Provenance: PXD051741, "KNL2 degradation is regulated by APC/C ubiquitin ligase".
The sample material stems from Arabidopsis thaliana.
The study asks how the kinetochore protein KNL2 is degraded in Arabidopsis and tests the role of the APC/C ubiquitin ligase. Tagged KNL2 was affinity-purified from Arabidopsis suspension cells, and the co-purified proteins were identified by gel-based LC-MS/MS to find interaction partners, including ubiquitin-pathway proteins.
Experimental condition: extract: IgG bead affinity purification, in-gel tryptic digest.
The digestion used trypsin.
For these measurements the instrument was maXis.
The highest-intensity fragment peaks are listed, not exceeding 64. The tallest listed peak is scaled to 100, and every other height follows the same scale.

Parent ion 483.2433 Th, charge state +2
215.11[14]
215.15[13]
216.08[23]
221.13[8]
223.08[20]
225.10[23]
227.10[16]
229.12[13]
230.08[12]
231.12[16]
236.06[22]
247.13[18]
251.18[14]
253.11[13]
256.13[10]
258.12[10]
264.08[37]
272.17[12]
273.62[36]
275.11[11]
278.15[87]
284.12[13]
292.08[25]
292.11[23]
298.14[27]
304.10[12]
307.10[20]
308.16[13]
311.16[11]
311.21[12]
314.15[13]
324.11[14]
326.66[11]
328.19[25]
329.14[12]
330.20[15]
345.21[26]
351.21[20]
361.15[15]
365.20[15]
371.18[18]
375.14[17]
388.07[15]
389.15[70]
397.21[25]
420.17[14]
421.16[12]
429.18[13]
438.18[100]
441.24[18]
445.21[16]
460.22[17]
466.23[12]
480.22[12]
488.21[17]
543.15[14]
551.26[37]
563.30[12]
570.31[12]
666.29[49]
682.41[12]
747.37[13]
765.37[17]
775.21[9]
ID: SIVDLC[+57.0215]MK
Reliability: confident, 99%
Not ruled out: none found
Calculated mass: 964.4722 Da; Explained intensity: 34%; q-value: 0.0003
Ion assignments: [(278.15, "y2"), (438.18, "y3"), (551.26, "y4"), (666.29, "y5"), (765.37, "y6"), (420.17, "y3-H2O"), (421.16, "y3-NH3"), (397.21, "b4-H2O"), (328.19, "int(IVD)"), (389.15, "int(DLC[+57.0215])")]